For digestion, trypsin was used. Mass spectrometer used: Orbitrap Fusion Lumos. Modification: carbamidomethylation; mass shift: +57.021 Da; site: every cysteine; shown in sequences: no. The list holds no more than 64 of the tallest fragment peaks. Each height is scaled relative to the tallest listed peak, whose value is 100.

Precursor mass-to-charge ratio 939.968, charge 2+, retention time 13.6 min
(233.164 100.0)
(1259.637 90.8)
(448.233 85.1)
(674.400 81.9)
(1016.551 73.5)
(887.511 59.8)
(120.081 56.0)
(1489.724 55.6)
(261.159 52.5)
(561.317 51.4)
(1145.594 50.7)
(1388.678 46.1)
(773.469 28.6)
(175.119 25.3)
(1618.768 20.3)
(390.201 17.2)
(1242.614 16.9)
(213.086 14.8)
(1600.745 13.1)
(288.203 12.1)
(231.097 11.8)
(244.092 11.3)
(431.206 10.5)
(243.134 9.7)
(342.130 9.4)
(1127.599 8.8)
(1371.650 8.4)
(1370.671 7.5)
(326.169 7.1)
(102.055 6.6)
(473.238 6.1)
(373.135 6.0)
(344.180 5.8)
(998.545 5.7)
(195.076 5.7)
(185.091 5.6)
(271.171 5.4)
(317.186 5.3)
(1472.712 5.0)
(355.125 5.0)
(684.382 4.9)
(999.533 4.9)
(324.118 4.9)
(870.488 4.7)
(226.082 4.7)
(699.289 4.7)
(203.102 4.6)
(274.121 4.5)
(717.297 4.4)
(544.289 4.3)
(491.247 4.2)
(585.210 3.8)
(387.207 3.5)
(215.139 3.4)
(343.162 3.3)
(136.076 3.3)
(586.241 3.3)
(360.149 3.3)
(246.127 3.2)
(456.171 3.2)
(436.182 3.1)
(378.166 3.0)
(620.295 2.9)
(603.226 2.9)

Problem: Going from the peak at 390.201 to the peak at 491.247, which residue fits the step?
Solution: Gap 101.046: threonine (T), residue mass 101.048.

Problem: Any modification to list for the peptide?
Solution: No, none.

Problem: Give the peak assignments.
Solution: imm. E = 102.055, imm. F = 120.081, y(1)+ = 175.119, ET-CO internal = 203.102, ET-H2O internal = 213.086, LE-CO internal = 215.139, EN-H2O internal = 226.082, ET internal = 231.097, a(2)+ = 233.164, LE internal = 243.134, EN internal = 244.092, IC-CO internal = 246.127, b(2)+ = 261.159, IC internal = 274.121, y(2)+ = 288.203, LET-H2O internal = 326.169, ENV internal = 343.162, LET internal = 344.180, ENE-H2O internal = 355.125, ENE internal = 373.135, LIC internal = 387.207, b(3)+ = 390.201, y(3)-NH3+ = 431.206, y(3)+ = 448.233, b(4)-H2O+ = 473.238, b(4)+ = 491.247, y(4)-NH3+ = 544.289, y(4)+ = 561.317, b(5)+ = 620.295, y(5)+ = 674.400, y(6)+ = 773.469, y(7)-NH3+ = 870.488, y(7)+ = 887.511, y(8)-H2O+ = 998.545, y(8)-NH3+ = 999.533, y(8)+ = 1016.551, y(9)+ = 1145.594, y(10)-NH3+ = 1242.614, y(10)+ = 1259.637, y(11)-H2O+ = 1370.671, y(11)-NH3+ = 1371.650, y(11)+ = 1388.678, y(12)-NH3+ = 1472.712, y(12)+ = 1489.724, y(13)+ = 1618.768

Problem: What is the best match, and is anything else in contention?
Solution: FLETENEENVLICLR
Probability correct: 99%
Not ruled out: none

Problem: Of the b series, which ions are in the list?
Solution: b2, b3, b4 and b5.

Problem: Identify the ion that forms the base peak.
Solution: That peak, m/z 233.164, is a(2)+: the first 2 residues (FL), charge 1+, minus CO.